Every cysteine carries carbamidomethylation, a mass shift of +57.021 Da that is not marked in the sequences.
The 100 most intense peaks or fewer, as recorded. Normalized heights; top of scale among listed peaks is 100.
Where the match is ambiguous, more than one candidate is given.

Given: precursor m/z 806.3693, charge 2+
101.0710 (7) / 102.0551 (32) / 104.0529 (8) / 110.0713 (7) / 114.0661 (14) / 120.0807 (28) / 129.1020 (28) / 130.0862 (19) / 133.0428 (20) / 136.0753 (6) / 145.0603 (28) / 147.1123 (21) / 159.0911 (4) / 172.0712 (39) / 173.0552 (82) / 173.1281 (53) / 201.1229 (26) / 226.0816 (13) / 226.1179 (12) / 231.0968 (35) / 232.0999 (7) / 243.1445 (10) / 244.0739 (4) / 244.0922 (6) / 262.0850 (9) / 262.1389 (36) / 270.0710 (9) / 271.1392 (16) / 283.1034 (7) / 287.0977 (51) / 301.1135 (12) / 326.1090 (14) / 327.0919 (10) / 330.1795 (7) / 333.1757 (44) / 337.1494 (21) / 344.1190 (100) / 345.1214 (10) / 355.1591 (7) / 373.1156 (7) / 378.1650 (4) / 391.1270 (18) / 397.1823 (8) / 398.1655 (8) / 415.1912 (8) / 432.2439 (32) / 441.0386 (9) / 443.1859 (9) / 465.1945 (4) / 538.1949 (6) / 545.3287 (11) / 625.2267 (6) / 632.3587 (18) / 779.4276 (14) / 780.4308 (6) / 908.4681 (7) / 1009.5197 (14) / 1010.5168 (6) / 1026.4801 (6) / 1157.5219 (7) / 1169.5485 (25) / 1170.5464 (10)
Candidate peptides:
1. (carb)-ENGVCTEFSLVADK (90%)
Elemental formula: C67H106N18O26S
Theoretical neutral mass: 1610.7246 Da
Mass error: -0.4 ppm
Cleavages seen: 13 of 13
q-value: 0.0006
Source protein: Alpha-2u globulin (Obp3, Q63213)
Location: 79-92
Observed mass: 1610.724 Da
Peak assignments: immonium E = 102.0551, immonium F = 120.0807, y1-H2O+ = 129.1020, y1-NH3+ = 130.0862, immonium C(cam) = 133.0428, a1+ = 145.0603, y1+ = 147.1123, int. NG = 172.0712, b1+ = 173.0552, int. SL-CO = 173.1281, int. SL = 201.1229, int. TE = 231.0968, int. TE isotope = 232.0999, int. CT-H2O = 244.0739, int. CT = 262.0850, y2+ = 262.1389, b2-NH3+ = 270.0710, int. NGV = 271.1392, b2+ = 287.0977, b3-H2O+ = 326.1090, b3-NH3+ = 327.0919, y3+ = 333.1757, b3+ = 344.1190, b3+ isotope = 345.1214, int. CTE-H2O = 373.1156, int. TEF = 378.1650, int. CTE = 391.1270, a4+ = 415.1912, y4+ = 432.2439, b4+ = 443.1859, int. TEFS = 465.1945, int. CTEF = 538.1949, y5+ = 545.3287, y6+ = 632.3587, y7+ = 779.4276, y7+ isotope = 780.4308, y8+ = 908.4681, y9+ = 1009.5197, y9+ isotope = 1010.5168, y10+ = 1169.5485, y10+ isotope = 1170.5464

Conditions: The sample was obtained from Rattus norvegicus. Scent marks, urine or clitoral gland extracts diluted in 25 mM ammonium bicarbonate, in-solution trypsin digestion; nanoLC C18 (50 cm) 3-40% acetonitrile gradient, Q Exactive or Q Exactive HF, DDA top-10 HCD, label-free quantification. Sample details: method: nanoLC-MS/MS, data-dependent acquisition, label-free. Digestion of the proteins employed trypsin.